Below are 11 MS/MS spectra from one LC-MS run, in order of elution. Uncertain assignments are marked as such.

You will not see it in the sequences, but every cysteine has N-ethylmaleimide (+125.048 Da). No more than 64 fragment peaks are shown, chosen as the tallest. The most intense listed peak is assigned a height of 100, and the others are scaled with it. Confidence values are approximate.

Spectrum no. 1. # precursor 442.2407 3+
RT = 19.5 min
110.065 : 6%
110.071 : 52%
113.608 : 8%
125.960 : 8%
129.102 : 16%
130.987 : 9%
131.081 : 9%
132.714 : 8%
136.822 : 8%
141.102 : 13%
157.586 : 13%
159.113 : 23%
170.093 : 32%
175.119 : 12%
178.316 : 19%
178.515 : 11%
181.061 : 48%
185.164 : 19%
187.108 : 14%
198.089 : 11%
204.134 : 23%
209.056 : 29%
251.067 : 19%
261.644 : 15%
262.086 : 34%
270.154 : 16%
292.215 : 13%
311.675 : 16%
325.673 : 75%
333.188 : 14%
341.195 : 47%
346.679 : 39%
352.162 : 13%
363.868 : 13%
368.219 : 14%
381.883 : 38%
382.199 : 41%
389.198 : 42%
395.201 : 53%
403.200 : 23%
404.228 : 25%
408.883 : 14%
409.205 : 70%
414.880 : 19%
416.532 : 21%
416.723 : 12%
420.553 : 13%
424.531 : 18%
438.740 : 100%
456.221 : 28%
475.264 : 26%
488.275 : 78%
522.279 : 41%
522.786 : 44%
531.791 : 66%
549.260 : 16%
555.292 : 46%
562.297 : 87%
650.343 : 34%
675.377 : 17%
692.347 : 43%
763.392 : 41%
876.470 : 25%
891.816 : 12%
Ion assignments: 175.119 = y1 +R; 333.188 = y3 +AS; 404.228 = y4 +A; 475.264 = y5 +A; 562.297 = y6 +S; 675.377 = y7 +L; 522.279 = b4; 261.644 = b4++; 650.343 = b5 +Q; 325.673 = b5++; 416.723 = b7-H2O++; 110.071 = imm(H)
Plausible peptides:
* RLHDQLSAAASR (strong, 95%)

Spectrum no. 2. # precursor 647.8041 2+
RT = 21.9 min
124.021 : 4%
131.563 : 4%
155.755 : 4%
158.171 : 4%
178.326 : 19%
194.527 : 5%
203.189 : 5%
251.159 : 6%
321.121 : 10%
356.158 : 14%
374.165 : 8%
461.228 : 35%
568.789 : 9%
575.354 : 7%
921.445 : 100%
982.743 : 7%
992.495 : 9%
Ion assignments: 921.445 = y9; 461.228 = y9++; 992.495 = y10 +A; 374.165 = b5; 356.158 = b5-H2O
Plausible peptides:
* GGTSAPGSGYSTPR (weak, 60%)
* none of these (weak, 40%)

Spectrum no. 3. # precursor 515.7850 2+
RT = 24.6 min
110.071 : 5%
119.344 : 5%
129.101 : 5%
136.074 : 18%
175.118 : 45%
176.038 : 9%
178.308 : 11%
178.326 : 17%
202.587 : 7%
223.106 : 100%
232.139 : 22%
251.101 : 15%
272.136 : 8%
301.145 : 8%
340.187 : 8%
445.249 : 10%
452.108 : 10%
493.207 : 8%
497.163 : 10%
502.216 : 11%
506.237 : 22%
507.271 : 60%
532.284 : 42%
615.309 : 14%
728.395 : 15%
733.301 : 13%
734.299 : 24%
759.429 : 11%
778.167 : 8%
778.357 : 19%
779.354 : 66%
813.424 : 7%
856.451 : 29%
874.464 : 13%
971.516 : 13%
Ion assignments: 175.118 = y1 +R; 759.429 = y6; 874.464 = y7 +D; 272.136 = b2 +RD; 502.216 = b4 +TE; 615.309 = b5 +L; 728.395 = b6 +L; 856.451 = b7 +Q; 507.271 = p-NH3++
Plausible peptides:
* RDTELLQR (strong, 90%)

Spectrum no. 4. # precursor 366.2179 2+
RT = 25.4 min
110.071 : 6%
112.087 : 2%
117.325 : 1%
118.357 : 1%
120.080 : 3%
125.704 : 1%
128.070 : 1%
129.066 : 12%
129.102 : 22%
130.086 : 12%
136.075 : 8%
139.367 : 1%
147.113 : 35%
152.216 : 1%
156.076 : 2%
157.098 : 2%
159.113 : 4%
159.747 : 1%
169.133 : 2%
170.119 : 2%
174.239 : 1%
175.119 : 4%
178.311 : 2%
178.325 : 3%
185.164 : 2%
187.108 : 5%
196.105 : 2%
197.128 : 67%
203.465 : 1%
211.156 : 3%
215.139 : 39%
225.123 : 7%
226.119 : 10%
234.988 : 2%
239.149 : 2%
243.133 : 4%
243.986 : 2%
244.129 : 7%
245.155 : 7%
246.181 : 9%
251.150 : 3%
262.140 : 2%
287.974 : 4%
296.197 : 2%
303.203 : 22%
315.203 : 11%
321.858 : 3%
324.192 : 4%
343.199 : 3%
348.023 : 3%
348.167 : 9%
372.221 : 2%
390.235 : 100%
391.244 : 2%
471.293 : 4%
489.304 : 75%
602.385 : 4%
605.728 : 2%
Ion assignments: 147.113 = y1 +K; 246.181 = y2 +V; 303.203 = y3 +G; 390.235 = y4 +S; 489.304 = y5 +V; 245.155 = y5++; 602.385 = y6 +I; 243.133 = b2 +EI; 129.102 = y1-H2O; 130.086 = y1-NH3; 372.221 = y4-H2O; 187.108 = y4-NH3++; 471.293 = y5-H2O; 225.123 = b2-H2O; 324.192 = b3-H2O; 215.139 = a2; 157.098 = internal GV; 226.119 = internal VSG-H2O; 244.129 = internal VSG; 343.199 = internal VSGV
Plausible peptides:
* EIVSGVK (very strong, 98%)

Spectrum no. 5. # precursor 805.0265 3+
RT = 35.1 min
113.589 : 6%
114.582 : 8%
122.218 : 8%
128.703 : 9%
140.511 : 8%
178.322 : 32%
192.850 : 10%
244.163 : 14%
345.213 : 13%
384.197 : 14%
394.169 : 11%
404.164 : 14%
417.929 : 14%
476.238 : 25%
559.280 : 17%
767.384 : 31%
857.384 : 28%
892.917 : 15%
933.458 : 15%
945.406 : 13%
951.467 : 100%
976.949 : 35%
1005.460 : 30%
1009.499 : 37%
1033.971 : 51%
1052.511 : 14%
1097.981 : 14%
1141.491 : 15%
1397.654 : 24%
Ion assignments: no assignments
Plausible peptides: none found

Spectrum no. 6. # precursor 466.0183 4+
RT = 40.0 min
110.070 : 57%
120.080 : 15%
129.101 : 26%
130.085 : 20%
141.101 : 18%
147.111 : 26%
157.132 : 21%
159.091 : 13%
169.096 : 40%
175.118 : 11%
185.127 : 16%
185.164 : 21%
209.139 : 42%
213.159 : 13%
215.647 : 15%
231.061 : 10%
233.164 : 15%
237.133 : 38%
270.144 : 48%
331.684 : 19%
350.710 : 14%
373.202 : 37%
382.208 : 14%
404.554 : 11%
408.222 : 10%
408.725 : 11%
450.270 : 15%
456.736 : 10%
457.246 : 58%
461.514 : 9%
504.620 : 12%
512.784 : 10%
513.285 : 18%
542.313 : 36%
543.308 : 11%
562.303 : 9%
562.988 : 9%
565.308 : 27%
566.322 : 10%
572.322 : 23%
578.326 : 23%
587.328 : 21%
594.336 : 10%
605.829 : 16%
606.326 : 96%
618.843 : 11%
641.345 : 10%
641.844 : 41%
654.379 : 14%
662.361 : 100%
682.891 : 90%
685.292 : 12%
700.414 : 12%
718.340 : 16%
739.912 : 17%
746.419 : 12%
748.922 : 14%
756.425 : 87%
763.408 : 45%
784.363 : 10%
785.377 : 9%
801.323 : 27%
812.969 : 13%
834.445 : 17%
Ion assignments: 147.111 = y1 +K; 654.379 = y12++; 682.891 = y13++ +G; 756.425 = y14++ +F; 504.620 = y14+++; 812.969 = y15++ +L; 542.313 = y15+++; 237.133 = b2 +HV; 543.308 = b15+++; 572.322 = b16+++ +S; 129.101 = y1-H2O; 130.085 = y1-NH3; 373.202 = y4-NH3; 209.139 = a2; 461.514 = p-H2O++++; 110.070 = imm(H); 120.080 = imm(F)
Plausible peptides:
* HVLFGPLRPSNRPGVSK (strong, 85%)
* none of these (very weak, 15%)

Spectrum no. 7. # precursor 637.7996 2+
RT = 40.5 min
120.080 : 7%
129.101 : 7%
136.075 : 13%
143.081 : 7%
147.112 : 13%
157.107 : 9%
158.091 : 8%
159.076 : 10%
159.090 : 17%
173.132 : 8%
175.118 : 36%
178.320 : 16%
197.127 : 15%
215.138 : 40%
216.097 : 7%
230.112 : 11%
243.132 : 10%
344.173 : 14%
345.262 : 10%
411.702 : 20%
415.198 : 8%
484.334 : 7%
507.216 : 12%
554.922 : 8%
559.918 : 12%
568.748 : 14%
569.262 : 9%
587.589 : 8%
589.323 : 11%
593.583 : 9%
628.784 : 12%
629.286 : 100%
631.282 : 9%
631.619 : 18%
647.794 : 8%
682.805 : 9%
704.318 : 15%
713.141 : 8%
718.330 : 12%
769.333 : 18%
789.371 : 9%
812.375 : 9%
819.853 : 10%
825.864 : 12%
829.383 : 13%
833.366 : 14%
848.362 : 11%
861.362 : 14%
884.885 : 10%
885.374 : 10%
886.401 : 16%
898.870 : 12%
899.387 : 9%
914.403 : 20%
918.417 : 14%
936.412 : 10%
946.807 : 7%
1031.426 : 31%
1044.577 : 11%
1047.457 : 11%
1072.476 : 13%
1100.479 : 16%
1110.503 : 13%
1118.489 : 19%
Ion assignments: 175.118 = y1 +R; 789.371 = y5; 918.417 = y6 +E; 1047.457 = y7 +E; 1118.489 = y8 +A; 914.403 = b7; 1100.479 = b8 +W; 157.107 = y1-H2O; 158.091 = y1-NH3; 344.173 = y2-NH3; 569.262 = b5-H2O; 628.784 = p-H2O++; 629.286 = p-NH3++; 159.090 = imm(W)
Plausible peptides:
* RAEETCVWR (strong, 95%)

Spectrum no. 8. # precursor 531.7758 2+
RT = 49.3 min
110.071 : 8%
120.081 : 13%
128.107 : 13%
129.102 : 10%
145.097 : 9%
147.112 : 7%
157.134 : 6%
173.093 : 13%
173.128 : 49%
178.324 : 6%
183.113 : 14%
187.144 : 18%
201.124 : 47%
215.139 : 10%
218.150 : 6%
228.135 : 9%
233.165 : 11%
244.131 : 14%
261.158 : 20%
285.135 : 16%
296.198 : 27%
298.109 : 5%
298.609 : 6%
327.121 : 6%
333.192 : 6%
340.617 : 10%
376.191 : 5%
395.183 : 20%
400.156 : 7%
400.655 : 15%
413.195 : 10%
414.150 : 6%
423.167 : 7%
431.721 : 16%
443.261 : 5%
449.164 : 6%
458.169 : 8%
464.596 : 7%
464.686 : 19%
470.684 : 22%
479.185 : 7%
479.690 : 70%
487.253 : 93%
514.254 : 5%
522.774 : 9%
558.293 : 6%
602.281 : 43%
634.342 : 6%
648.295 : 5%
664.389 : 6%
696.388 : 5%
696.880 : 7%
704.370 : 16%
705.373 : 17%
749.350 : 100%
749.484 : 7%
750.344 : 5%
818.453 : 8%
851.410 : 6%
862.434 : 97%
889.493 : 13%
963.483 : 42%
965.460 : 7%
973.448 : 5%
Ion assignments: 147.112 = y1 +K; 261.158 = y2 +N; 487.253 = y4 +PE; 244.131 = y4++; 602.281 = y5 +D; 749.350 = y6 +F; 862.434 = y7 +I; 431.721 = y7++; 963.483 = y8 +T; 201.124 = b2 +VT; 129.102 = y1-H2O; 183.113 = b2-H2O; 296.198 = b3-H2O; 558.293 = b5-H2O; 173.128 = a2; 522.774 = p-H2O++; 187.144 = internal TI-CO; 215.139 = internal TI; 376.191 = internal IFD; 120.081 = imm(F)
Plausible peptides:
* VTIFDPENK (very strong, 98%)

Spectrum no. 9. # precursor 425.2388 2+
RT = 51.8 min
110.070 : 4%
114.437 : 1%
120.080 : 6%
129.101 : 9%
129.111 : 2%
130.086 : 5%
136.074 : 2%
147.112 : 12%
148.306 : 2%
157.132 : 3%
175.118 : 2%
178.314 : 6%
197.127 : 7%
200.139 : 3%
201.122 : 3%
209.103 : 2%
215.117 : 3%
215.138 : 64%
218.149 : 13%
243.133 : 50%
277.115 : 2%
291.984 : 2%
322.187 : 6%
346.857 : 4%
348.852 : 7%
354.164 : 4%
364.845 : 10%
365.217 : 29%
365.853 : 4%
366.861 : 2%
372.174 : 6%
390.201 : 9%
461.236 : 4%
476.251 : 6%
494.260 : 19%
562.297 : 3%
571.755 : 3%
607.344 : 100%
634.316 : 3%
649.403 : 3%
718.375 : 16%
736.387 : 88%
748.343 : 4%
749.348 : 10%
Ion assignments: 147.112 = y1 +K; 218.149 = y2 +A; 365.217 = y3 +F; 494.260 = y4 +E; 607.344 = y5 +I; 736.387 = y6 +E; 243.133 = b2 +IE; 129.101 = y1-H2O; 130.086 = y1-NH3; 200.139 = y2-H2O; 201.122 = y2-NH3; 476.251 = y4-H2O; 718.375 = y6-H2O; 215.138 = a2; 277.115 = internal EF; 354.164 = internal EIE-H2O; 372.174 = internal EIE; 390.201 = internal IEF; 461.236 = internal IEFA; 120.080 = imm(F)
Plausible peptides:
* IEIEFAK (very strong, 98%)

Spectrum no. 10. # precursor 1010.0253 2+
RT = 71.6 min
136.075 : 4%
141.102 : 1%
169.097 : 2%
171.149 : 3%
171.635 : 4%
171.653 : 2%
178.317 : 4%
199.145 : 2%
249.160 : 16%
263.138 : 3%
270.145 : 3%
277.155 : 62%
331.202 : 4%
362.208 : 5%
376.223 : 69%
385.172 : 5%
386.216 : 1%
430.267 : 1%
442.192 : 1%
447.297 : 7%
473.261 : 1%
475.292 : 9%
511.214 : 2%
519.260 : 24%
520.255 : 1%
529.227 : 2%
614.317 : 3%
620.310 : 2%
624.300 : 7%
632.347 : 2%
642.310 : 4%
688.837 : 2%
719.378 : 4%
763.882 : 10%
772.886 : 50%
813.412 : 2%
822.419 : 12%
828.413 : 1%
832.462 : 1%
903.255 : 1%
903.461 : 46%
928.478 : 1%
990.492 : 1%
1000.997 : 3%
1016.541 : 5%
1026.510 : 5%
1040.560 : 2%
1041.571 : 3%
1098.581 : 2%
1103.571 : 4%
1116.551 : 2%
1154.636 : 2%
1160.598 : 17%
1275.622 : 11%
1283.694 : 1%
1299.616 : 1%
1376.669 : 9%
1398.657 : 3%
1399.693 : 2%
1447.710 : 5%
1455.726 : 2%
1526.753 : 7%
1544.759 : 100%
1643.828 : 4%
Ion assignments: no assignments
Plausible peptides: unknown

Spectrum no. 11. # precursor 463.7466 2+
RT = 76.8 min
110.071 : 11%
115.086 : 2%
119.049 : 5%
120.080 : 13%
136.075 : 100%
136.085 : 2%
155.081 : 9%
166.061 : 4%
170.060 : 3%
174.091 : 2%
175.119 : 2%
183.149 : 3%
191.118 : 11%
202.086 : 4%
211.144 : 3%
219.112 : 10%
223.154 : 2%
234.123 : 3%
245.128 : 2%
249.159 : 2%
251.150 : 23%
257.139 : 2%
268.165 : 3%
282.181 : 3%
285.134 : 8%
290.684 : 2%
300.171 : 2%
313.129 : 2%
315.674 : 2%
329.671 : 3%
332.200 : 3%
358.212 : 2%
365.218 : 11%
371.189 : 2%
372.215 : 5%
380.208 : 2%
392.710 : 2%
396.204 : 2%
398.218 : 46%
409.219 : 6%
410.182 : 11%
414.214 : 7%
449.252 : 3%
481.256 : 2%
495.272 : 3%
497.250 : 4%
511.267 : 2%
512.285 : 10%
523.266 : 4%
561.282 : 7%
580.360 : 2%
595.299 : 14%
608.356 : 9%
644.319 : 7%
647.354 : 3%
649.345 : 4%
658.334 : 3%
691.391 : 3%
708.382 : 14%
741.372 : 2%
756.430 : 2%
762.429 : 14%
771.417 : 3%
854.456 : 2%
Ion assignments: 175.119 = y1 +R; 409.219 = y3 +FS; 595.299 = y4 +W; 708.382 = y5 +L; 219.112 = b2 +AF; 332.200 = b3 +L; 191.118 = a2; 120.080 = imm(F)
Plausible peptides:
* AFLWFSR (weak, 45%)
* none of these (weak, 55%)

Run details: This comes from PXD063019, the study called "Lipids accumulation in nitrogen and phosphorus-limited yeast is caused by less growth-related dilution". Species in the dataset: Yarrowia lipolytica and Rhodotorula toruloides. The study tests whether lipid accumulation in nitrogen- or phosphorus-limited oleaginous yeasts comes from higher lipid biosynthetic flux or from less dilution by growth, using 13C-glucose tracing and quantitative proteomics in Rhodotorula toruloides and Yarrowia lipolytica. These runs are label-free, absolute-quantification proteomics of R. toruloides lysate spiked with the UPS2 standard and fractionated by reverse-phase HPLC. Experimental condition: strain: IFO0880; material: cells; method: label-free data-dependent acquisition, Orbitrap Fusion Lumos. The proteins were cleaved with trypsin. MS2 fragmentation method: HCD.